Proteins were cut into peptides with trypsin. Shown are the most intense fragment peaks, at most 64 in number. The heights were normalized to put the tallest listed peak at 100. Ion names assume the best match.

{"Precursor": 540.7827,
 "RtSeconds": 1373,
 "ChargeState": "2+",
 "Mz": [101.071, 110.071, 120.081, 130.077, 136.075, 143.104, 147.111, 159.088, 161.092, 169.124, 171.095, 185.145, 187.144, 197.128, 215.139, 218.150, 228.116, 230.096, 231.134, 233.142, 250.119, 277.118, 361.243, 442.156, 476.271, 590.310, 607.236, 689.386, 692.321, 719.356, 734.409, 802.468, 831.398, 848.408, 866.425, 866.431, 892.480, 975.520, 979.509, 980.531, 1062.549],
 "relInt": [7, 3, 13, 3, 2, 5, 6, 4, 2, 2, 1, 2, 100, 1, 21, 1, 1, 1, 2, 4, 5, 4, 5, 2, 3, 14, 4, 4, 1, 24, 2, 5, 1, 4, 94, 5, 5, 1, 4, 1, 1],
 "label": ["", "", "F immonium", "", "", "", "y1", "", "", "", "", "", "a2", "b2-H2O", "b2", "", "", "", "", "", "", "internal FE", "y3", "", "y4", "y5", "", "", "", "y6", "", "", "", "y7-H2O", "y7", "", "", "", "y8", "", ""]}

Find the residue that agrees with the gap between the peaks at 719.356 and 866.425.
That is a gap of 147.069, so it matches phenylalanine (F) (residue mass 147.068).

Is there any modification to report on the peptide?
No modifications to list.

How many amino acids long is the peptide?
A total of 9 residues.

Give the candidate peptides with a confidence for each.
TLFENDTIK (99%)